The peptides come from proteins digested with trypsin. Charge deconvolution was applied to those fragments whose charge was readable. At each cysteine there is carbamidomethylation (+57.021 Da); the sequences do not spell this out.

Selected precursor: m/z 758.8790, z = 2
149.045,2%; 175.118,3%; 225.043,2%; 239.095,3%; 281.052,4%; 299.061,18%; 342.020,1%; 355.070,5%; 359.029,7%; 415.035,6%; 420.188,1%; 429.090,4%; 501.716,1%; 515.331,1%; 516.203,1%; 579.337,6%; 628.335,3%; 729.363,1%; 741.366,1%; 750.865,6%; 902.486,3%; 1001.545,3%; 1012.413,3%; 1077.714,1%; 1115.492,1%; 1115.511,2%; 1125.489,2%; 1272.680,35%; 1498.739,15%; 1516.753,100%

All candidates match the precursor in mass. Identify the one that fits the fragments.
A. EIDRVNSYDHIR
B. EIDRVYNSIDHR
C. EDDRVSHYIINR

C fits best.

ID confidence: confident
Matched peaks:
m/z 175.118: y1
m/z 420.188: b7^2
m/z 501.716: b8^2
m/z 515.331: y4
m/z 516.203: b4
m/z 579.337: y9^2
m/z 628.335: y10-NH3^2
m/z 902.486: y7
m/z 1001.545: y8
m/z 1115.511: b9
m/z 1272.680: y10
m/z 1516.753: precursor